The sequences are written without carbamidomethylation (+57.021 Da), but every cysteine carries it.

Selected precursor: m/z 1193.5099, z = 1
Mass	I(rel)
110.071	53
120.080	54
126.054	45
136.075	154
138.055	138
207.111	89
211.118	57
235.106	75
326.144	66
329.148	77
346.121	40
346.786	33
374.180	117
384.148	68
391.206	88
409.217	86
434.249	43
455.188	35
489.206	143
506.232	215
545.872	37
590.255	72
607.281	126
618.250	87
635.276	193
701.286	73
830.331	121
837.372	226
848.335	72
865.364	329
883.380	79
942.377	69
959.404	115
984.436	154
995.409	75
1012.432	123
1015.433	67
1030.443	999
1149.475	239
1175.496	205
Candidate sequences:
* YARDETEFY: 99%
Modifications: none
Precursor mass error: -0.9 ppm
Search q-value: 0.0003
From protein: Large ribosomal subunit protein eL33 (RPL35A, P18077)
Measured neutral mass: 1192.503 Da
Residues the ladder does not order: T6-E7
Fragment assignments:
m/z 120.08: imm(F)
m/z 136.08: imm(Y)
m/z 207.11: a2
m/z 235.11: b2
m/z 329.15: y2
m/z 346.12: internal-DET
m/z 391.21: b3
m/z 489.21: b4-NH3
m/z 506.23: b4
m/z 607.28: a5
m/z 618.25: b5-NH3
m/z 635.28: b5
m/z 837.37: a7
m/z 848.34: b7-NH3
m/z 865.36: b7
m/z 942.38: y7-NH3
m/z 959.40: y7
m/z 984.44: a8
m/z 995.41: b8-NH3
m/z 1012.43: b8
m/z 1030.44: y8
m/z 1175.50: precursor-H2O

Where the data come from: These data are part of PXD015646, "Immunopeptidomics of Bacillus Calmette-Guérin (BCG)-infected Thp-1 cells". Sample conditions: organism: Homo sapiens infected with Mycobacterium bovis BCG; strain: THP-1; material: macrophage-like cells (PMA-differentiated); treatment: infection with BCG-GFP; extract: HLA class I-bound peptides (W6/32 immunoprecipitation); fraction: pooled odd HPLC fractions. The samples were not digested with a protease. These spectra were measured on Orbitrap Fusion Lumos.